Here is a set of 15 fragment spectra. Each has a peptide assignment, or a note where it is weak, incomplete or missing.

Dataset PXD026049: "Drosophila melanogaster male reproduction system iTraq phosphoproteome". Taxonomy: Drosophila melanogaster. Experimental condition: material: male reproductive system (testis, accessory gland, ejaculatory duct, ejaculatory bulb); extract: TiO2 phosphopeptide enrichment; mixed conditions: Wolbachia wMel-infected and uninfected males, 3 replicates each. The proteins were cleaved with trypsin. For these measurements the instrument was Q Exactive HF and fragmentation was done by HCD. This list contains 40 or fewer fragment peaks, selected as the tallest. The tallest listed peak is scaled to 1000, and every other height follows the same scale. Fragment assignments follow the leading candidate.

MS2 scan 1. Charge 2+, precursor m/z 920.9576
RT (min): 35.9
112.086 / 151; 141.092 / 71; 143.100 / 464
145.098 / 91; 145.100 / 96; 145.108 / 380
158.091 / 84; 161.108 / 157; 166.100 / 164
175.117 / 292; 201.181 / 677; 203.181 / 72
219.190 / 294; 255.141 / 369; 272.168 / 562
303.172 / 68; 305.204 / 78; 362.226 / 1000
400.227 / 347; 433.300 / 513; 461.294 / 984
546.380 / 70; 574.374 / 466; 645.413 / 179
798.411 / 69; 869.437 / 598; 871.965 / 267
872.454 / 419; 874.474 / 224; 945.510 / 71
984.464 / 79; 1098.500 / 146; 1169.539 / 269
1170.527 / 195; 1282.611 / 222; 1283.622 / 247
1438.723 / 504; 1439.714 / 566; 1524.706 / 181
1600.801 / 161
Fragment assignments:
112.086 → imm R-NH3
158.091 → y1-NH3
175.117 → y1
255.141 → y2-NH3
272.168 → y2
362.226 → b1
400.227 → y3
433.300 → a2
461.294 → b2
546.380 → a3
574.374 → b3
645.413 → b4
798.411 → y7-H3PO4
869.437 → y8-H3PO4
871.965 → prec-H3PO4²⁺
874.474 → b6
945.510 → b7
984.464 → y9-H3PO4
1098.500 → y10-H3PO4
1169.539 → y11-H3PO4
1282.611 → y12-H3PO4
1283.622 → y12-H3PO4 M+1
Rank 1: [iTRAQ8plex]-GVIANDAISS[Phospho]EQPR, probability 0.50 / [iTRAQ8plex]-GVIANDAIS[Phospho]SEQPR, probability 0.45
Same sequence; the site is what is uncertain.

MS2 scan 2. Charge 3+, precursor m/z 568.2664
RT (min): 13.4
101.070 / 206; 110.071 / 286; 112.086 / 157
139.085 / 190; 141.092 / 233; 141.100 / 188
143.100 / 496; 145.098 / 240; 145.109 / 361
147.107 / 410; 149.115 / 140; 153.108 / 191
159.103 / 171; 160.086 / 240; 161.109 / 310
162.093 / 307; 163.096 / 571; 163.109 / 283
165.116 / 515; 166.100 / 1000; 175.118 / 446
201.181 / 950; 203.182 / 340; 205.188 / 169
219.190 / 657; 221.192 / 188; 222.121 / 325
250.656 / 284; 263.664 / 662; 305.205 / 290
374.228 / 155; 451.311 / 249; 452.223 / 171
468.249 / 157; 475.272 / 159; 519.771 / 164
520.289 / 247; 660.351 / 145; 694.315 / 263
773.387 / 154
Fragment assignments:
101.070 → imm Q
112.086 → imm R-NH3
175.118 → y1
452.223 → y4
475.272 → b2-H3PO4
694.315 → y7
Rank 1: [iTRAQ8plex]-TS[Phospho]PPNQGGQGGYR, probability 0.80 / [iTRAQ8plex]-T[Phospho]SPPNQGGQGGYR, probability 0.10
Same sequence; the site is what is uncertain.

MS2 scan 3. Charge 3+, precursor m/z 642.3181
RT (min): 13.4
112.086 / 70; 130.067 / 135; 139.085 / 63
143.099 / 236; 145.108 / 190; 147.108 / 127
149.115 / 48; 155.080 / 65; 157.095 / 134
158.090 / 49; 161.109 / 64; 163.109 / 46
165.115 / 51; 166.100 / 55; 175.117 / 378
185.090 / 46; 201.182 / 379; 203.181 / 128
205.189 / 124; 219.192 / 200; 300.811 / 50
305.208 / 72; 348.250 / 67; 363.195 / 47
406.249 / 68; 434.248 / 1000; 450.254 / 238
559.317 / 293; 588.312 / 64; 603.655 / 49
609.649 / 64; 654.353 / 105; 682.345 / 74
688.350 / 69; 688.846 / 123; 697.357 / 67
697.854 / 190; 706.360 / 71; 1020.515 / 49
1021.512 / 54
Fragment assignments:
112.086 → imm R-NH3
158.090 → y1-NH3
175.117 → y1
305.208 → tag ion
363.195 → y3
406.249 → a1
434.248 → b1
450.254 → y8²⁺
559.317 → y5
609.649 → prec-H3PO4³⁺
697.357 → y14-H3PO4²⁺
Rank 1: [iTRAQ8plex]-EPGPSSS[Phospho]PSRPVSTR, probability 0.50 / [iTRAQ8plex]-EPGPS[Phospho]SSPSRPVSTR, probability 0.20 / [iTRAQ8plex]-EPGPSS[Phospho]SPSRPVSTR, probability 0.15
Same sequence; the site is what is uncertain.

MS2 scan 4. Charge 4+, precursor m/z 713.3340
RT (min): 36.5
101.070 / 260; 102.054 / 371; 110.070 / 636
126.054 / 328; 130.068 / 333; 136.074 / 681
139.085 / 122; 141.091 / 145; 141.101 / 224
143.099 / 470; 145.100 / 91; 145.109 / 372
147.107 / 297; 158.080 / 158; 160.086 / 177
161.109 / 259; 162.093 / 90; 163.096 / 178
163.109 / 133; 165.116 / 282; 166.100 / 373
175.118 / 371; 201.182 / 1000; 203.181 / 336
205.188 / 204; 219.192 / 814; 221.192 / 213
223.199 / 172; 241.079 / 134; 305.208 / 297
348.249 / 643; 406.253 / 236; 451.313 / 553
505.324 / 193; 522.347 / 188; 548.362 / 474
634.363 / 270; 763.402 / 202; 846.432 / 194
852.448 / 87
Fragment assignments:
101.070 → imm Q
102.054 → imm E
110.070 → imm H
136.074 → imm Y
305.208 → tag ion
406.253 → b1
451.313 → y1
505.324 → b2
548.362 → y2
634.363 → b3
763.402 → b4
846.432 → b5-H3PO4
Rank 1: [iTRAQ8plex]-TVEET[Phospho]FSGYNSGDEHHQPK[iTRAQ8plex], probability 0.45 / [iTRAQ8plex]-TVEETFS[Phospho]GYNSGDEHHQPK[iTRAQ8plex], probability 0.15 / [iTRAQ8plex]-TVEETFSGY[Phospho]NSGDEHHQPK[iTRAQ8plex], probability 0.15 / [iTRAQ8plex]-TVEETFSGYNS[Phospho]GDEHHQPK[iTRAQ8plex], probability 0.15
Same sequence; the site is what is uncertain.

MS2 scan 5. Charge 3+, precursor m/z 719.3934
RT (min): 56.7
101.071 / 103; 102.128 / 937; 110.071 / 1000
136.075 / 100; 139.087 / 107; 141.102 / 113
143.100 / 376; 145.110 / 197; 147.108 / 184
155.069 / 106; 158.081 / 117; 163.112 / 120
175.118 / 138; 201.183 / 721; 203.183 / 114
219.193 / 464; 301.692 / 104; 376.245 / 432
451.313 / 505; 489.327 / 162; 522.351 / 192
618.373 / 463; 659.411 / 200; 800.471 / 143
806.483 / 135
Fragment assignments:
110.071 → imm H
376.245 → b1
451.313 → y1
489.327 → b2
522.351 → y2
618.373 → b3
659.411 → y3
800.471 → b5-H3PO4
806.483 → y4
Rank 1: [iTRAQ8plex]-AIELS[Phospho]PGNALFHAK[iTRAQ8plex], probability 0.99
Formula: C81[13C]14H155N24[15N]2O28P

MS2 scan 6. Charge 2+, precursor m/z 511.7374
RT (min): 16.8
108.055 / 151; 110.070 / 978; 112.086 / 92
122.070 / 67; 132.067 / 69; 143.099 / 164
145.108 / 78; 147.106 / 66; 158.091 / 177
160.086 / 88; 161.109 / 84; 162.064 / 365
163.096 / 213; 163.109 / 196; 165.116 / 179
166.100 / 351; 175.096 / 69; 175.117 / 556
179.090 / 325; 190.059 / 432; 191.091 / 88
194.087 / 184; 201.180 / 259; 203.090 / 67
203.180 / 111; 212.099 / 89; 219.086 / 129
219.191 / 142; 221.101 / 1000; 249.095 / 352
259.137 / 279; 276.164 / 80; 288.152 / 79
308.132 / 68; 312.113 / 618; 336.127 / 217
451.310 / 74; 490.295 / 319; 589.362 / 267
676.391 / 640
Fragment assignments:
110.070 → imm H
112.086 → imm R-NH3
158.091 → y1-NH3
175.117 → y1
249.095 → b2-H3PO4
259.137 → y2-NH3
276.164 → y2
288.152 → internal SVT
336.127 → b3-H3PO4
490.295 → y4
589.362 → y5
676.391 → y6
Rank 1: [Acetyl]-S[Phospho]HSVTITR, probability 0.99
Formula: C39H68N13O17P

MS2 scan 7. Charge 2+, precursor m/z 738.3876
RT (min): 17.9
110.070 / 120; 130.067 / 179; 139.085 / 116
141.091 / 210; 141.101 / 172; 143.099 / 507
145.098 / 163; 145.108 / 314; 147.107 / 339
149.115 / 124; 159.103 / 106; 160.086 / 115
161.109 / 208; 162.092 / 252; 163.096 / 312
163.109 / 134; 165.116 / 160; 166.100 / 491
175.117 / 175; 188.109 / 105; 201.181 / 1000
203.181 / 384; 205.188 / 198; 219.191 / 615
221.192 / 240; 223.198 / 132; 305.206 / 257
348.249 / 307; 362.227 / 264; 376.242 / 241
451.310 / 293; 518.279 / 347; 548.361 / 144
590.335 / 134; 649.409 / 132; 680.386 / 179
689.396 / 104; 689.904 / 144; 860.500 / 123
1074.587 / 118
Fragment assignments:
362.227 → b1
451.310 → y1
518.279 → b3-H3PO4
548.361 → y2
689.396 → prec-H3PO4²⁺
689.904 → prec-H3PO4²⁺ M+1
860.500 → y6
Rank 1: [iTRAQ8plex]-GSS[Phospho]PTGGPK[iTRAQ8plex], probability 0.80 / [iTRAQ8plex]-GS[Phospho]SPTGGPK[iTRAQ8plex], probability 0.10
Same sequence; the site is what is uncertain.

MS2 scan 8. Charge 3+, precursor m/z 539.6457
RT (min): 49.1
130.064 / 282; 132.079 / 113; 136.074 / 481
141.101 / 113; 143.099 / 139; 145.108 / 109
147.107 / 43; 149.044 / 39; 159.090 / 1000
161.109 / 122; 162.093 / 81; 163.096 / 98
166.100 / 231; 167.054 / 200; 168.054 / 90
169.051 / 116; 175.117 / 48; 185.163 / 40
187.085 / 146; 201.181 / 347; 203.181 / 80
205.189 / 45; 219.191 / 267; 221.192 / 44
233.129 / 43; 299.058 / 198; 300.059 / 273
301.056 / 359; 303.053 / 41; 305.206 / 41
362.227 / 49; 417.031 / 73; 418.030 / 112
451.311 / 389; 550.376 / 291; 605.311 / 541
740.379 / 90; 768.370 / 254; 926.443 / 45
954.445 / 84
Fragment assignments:
136.074 → imm Y
159.090 → imm W
305.206 → tag ion
362.227 → b1
451.311 → y1
550.376 → y2
605.311 → b3
740.379 → a4
768.370 → b4
954.445 → b5
Rank 1: [iTRAQ8plex]-GQDYWIVK[iTRAQ8plex], probability 0.99
Formula: C62[13C]14H117N17[15N]2O19

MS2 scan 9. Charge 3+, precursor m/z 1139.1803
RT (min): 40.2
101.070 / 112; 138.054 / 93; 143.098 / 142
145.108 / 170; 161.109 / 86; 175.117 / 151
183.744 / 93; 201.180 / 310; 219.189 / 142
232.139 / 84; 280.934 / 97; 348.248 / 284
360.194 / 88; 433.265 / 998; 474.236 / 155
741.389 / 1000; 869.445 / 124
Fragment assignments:
101.070 → imm Q
175.117 → y1
232.139 → y2
360.194 → y3
433.265 → b1
474.236 → y4
741.389 → y7
869.445 → y8
Rank 1: [iTRAQ8plex]-QPDQSS[Phospho]GGFQQPDQNSGEFQQPGLNQGR, probability 0.35 / [iTRAQ8plex]-QPDQS[Phospho]SGGFQQPDQNSGEFQQPGLNQGR, probability 0.30 / [iTRAQ8plex]-QPDQSSGGFQQPDQNS[Phospho]GEFQQPGLNQGR, probability 0.25
Same sequence; the site is what is uncertain.

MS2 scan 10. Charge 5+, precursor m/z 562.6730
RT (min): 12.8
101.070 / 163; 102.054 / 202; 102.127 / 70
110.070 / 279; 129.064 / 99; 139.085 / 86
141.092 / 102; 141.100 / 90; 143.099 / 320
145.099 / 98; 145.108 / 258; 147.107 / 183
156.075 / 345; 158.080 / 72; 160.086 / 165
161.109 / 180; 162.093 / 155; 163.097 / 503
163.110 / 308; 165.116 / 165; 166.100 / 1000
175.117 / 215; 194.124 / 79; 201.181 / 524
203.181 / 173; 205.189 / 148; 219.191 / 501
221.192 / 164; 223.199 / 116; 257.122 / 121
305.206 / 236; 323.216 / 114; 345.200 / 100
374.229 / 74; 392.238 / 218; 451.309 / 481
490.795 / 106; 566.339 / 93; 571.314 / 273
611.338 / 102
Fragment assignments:
102.054 → imm E
110.070 → imm H
129.064 → y2²⁺
156.075 → y1
257.122 → y2
490.795 → b4²⁺
Rank 1: [iTRAQ8plex]-K[iTRAQ8plex]AGDAANK[iTRAQ8plex]DEDS[Phospho]DNETH, probability 0.55

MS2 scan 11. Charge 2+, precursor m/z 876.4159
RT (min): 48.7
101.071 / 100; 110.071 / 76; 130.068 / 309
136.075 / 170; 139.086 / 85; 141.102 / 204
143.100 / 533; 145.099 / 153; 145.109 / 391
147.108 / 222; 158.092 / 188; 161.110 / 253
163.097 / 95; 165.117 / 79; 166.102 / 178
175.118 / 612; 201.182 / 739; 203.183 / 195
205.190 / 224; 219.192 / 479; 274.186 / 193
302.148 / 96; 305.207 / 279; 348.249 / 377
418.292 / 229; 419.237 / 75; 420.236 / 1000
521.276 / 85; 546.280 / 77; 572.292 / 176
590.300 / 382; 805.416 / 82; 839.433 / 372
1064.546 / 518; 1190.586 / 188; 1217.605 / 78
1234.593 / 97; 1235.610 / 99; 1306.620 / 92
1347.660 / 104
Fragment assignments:
101.071 → imm Q
136.075 → imm Y
158.092 → y1-NH3
175.118 → y1
302.148 → internal PFG
420.236 → b1
521.276 → y4-NH3
590.300 → b3-H3PO4
839.433 → y7
1064.546 → y9
Rank 1: [iTRAQ8plex]-DTS[Phospho]PQPFGLSYR, probability 0.85
Formula: C68[13C]7H115N19[15N]O26P

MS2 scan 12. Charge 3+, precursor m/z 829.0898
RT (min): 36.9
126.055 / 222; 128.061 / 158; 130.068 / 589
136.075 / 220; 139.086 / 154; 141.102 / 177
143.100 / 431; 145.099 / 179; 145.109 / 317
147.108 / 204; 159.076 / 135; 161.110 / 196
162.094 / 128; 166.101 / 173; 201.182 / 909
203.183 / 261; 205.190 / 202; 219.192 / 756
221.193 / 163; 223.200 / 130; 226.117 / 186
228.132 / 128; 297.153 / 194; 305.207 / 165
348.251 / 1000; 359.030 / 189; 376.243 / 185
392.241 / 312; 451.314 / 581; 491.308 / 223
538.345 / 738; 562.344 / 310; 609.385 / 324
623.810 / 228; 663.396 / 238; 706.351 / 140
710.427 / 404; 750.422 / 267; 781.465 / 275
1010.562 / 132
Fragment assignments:
305.207 → tag ion
392.241 → b1
451.314 → y1
491.308 → b2
538.345 → y2
562.344 → b3
609.385 → y3
663.396 → b4
710.427 → y4
750.422 → b5
781.465 → y5
1010.562 → y8
Rank 1: [iTRAQ8plex]-SVATSTS[Phospho]TENLSAAATASK[iTRAQ8plex], probability 0.40 / [iTRAQ8plex]-SVATST[Phospho]STENLSAAATASK[iTRAQ8plex], probability 0.40 / [iTRAQ8plex]-SVATSTST[Phospho]ENLSAAATASK[iTRAQ8plex], probability 0.15
Same sequence; the site is what is uncertain.

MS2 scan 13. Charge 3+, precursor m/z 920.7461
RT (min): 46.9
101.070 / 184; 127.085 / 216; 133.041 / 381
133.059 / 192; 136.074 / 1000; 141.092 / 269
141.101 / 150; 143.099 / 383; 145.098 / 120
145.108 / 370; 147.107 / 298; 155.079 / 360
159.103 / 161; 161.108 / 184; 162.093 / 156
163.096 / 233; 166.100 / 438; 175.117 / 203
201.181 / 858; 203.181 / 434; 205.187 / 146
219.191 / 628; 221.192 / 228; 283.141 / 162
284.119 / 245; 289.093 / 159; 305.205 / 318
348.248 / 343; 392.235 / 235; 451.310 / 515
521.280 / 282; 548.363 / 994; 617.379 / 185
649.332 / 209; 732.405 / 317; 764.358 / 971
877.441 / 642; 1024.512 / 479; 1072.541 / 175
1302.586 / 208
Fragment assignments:
101.070 → imm Q
133.041 → imm C(cam)
136.074 → imm Y
284.119 → internal PGE
305.205 → tag ion
392.235 → b1
451.310 → y1
521.280 → b2
548.363 → y2
617.379 → y3-H3PO4
649.332 → b3
732.405 → y4-H3PO4
764.358 → b4
877.441 → b5
1024.512 → b6
1072.541 → y8-H3PO4
1302.586 → b8
Rank 1: [iTRAQ8plex]-SEQDLFYDC[Carbamidomethyl]QGPGEDS[Phospho]PK[iTRAQ8plex], probability 0.90
Formula: C101[13C]14H175N28[15N]2O44PS

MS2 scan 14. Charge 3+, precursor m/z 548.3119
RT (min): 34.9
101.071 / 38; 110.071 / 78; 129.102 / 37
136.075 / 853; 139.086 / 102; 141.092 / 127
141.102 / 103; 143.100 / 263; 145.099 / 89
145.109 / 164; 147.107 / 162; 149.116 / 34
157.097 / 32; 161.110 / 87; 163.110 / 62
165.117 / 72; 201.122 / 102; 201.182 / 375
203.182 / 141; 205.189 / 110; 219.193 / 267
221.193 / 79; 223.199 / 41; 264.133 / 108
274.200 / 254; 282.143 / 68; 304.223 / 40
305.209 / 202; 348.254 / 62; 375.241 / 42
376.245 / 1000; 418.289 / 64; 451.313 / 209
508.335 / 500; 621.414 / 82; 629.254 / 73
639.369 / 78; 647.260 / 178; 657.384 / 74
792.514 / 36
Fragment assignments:
136.075 → imm Y
264.133 → internal PPS-H2O
282.143 → internal PPS
305.209 → tag ion
348.254 → a1
376.245 → b1
451.313 → y1
508.335 → y2
621.414 → y3
639.369 → b4-H2O
647.260 → internal PPSYSD
657.384 → b4
Rank 1: [iTRAQ8plex]-APPSYSDLGK[iTRAQ8plex], probability 0.99
Formula: C60[13C]14H119N17[15N]2O22

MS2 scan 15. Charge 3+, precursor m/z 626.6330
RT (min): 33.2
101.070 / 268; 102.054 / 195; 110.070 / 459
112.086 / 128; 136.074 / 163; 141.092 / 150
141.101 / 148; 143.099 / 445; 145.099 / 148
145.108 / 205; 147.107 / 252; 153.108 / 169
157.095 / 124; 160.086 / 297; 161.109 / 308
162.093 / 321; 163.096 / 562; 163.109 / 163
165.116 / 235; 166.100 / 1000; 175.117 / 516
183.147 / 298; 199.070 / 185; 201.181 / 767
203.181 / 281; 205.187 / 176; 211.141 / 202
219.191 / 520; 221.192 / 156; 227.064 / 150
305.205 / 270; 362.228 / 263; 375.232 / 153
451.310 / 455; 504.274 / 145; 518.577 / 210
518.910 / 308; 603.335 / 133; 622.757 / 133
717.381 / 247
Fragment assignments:
101.070 → imm Q
102.054 → imm E
112.086 → imm R-NH3
175.117 → y1
362.228 → b1
375.232 → y3
504.274 → y4
603.335 → y5
717.381 → y6
Rank 1: [iTRAQ8plex]-GSS[Phospho]SSGSQVNVESLR, probability 0.25 / [iTRAQ8plex]-GSSS[Phospho]SGSQVNVESLR, probability 0.20 / [iTRAQ8plex]-GSSSS[Phospho]GSQVNVESLR, probability 0.20 / [iTRAQ8plex]-GS[Phospho]SSSGSQVNVESLR, probability 0.15
Same sequence; the site is what is uncertain.